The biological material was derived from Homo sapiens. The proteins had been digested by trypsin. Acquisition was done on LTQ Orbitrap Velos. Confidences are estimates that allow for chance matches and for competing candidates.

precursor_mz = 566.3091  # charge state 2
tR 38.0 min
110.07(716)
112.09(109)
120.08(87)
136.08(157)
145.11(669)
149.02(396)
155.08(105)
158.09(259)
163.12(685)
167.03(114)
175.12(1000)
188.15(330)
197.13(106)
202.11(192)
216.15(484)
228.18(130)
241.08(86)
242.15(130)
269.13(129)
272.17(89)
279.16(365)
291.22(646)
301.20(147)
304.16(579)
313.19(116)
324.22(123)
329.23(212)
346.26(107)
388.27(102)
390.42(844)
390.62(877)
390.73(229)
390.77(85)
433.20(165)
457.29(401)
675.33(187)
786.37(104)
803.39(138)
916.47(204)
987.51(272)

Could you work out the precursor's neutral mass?
Subtract 1.00728 from the m/z and multiply the result by 2: 1130.604 Da.

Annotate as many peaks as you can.
y1 at 175.12, intact tag at 145.11, y2 at 304.16, b1 at 216.15, b3 at 457.29, a1 at 188.15, y1-NH3 at 158.09, b2 at 329.23, y7 at 916.47, y5 at 675.33, y3 at 433.20, y6 at 803.39, R-NH3 immonium at 112.09, y6-NH3 at 786.37

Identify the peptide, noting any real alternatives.
- (itraq4)-ALQLEEER [almost certain, 99%]

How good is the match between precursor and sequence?
Calc. m/z 566.3099, error -1.5 ppm.

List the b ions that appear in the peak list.
b1, b2 and b3.

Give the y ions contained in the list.
y1, y2, y3, y5, y6 and y7.

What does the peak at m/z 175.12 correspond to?
The peak at m/z 175.12 is the ion y1, which here means the last residue (R), charge 1+.